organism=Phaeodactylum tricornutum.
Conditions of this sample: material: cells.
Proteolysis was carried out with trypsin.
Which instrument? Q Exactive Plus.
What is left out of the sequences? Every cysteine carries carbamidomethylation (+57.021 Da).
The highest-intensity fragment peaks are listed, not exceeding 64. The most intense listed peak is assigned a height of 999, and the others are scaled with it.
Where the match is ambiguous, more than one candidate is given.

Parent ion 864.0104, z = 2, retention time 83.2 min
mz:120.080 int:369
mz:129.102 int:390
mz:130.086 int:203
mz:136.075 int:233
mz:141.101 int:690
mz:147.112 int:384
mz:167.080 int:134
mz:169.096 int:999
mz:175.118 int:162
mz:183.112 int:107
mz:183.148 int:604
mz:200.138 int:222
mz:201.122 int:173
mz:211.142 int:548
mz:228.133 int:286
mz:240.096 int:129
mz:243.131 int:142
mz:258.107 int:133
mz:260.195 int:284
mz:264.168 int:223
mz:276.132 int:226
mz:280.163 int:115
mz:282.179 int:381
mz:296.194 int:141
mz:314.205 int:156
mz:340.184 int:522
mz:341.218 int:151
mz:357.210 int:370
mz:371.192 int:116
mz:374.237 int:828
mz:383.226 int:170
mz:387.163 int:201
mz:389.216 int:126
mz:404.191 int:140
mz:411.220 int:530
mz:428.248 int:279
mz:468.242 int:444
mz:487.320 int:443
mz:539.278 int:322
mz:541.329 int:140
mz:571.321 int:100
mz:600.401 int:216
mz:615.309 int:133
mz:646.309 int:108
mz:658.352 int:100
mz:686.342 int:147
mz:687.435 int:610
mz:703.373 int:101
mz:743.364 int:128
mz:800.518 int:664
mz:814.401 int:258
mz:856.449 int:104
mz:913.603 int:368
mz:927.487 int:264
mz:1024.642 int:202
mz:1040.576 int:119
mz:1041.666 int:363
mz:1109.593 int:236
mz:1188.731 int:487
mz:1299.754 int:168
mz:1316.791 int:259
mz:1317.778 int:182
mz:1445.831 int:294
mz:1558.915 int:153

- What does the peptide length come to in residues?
  The peptide is 15 residues long.

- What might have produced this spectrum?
  APLEQFQILSLINIK
Certainty: high, 99%

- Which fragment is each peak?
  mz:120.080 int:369 [F immonium]
mz:129.102 int:390 [y1-H2O]
mz:130.086 int:203 [y1-NH3]
mz:136.075 int:233 [unknown]
mz:141.101 int:690 [a2]
mz:147.112 int:384 [y1]
mz:167.080 int:134 [unknown]
mz:169.096 int:999 [b2]
mz:175.118 int:162 [unknown]
mz:183.112 int:107 [internal LS-H2O]
mz:183.148 int:604 [internal PL-CO]
mz:200.138 int:222 [internal IN-CO]
mz:201.122 int:173 [internal LS]
mz:211.142 int:548 [internal PL]
mz:228.133 int:286 [internal IN]
mz:240.096 int:129 [internal EQ-H2O]
mz:243.131 int:142 [internal LE]
mz:258.107 int:133 [internal EQ]
mz:260.195 int:284 [y2]
mz:264.168 int:223 [b3-H2O]
mz:276.132 int:226 [internal QF]
mz:280.163 int:115 [unknown]
mz:282.179 int:381 [b3]
mz:296.194 int:141 [internal ILS-H2O]
mz:314.205 int:156 [internal ILS]
mz:340.184 int:522 [internal PLE]
mz:341.218 int:151 [internal LIN]
mz:357.210 int:370 [y3-NH3]
mz:371.192 int:116 [internal LEQ]
mz:374.237 int:828 [y3]
mz:383.226 int:170 [a4]
mz:387.163 int:201 [unknown]
mz:389.216 int:126 [internal FQI]
mz:404.191 int:140 [internal QFQ]
mz:411.220 int:530 [b4]
mz:428.248 int:279 [internal SLIN]
mz:468.242 int:444 [internal PLEQ]
mz:487.320 int:443 [y4]
mz:539.278 int:322 [b5]
mz:541.329 int:140 [unknown]
mz:571.321 int:100 [unknown]
mz:600.401 int:216 [y5]
mz:615.309 int:133 [internal PLEQF]
mz:646.309 int:108 [unknown]
mz:658.352 int:100 [a6]
mz:686.342 int:147 [b6]
mz:687.435 int:610 [y6]
mz:703.373 int:101 [unknown]
mz:743.364 int:128 [internal PLEQFQ]
mz:800.518 int:664 [y7]
mz:814.401 int:258 [b7]
mz:856.449 int:104 [unknown]
mz:913.603 int:368 [y8]
mz:927.487 int:264 [b8]
mz:1024.642 int:202 [y9-NH3]
mz:1040.576 int:119 [b9]
mz:1041.666 int:363 [y9]
mz:1109.593 int:236 [b10-H2O]
mz:1188.731 int:487 [y10]
mz:1299.754 int:168 [y11-NH3]
mz:1316.791 int:259 [y11]
mz:1317.778 int:182 [unknown]
mz:1445.831 int:294 [y12]
mz:1558.915 int:153 [y13]

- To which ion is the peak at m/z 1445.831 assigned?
  The peak at m/z 1445.831 is the ion y12, which here means the last 12 residues (EQFQILSLINIK), charge 1+.

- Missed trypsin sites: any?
  No.